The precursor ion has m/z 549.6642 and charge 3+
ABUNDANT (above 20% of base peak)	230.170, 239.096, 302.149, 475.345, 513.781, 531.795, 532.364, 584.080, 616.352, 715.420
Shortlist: {"(+229.16)-TEGVVPFGVGVK(+229.16)": "high"}
Molecular formula: C71[13C]8H129N15[15N]2O20 | Monoisotopic mass: 1645.9809 Da | Error: -6.1 ppm | Matched intensity: 66% | Bond coverage: 4 of 11 | Source protein: Uncharacterized protein col6a3 isoform X1 (col6a3, A0AC58GGD6) | Precursor neutral mass: 1645.971 Da
Annotation: 475.345 y2, 532.364 y3, 616.352 b4, 715.420 b5, 302.149 PFG internal, 230.170 intact tag

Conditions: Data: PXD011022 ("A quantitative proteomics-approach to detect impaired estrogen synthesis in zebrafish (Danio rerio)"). Organism of origin: Danio rerio. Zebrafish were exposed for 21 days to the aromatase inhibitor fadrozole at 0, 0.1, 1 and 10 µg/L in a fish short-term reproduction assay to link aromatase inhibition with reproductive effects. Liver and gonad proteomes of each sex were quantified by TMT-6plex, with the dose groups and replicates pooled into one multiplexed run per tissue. Sample details: material: testis; time: 21 days exposure. The digest was prepared with trypsin. Mass spectrometer used: Q Exactive.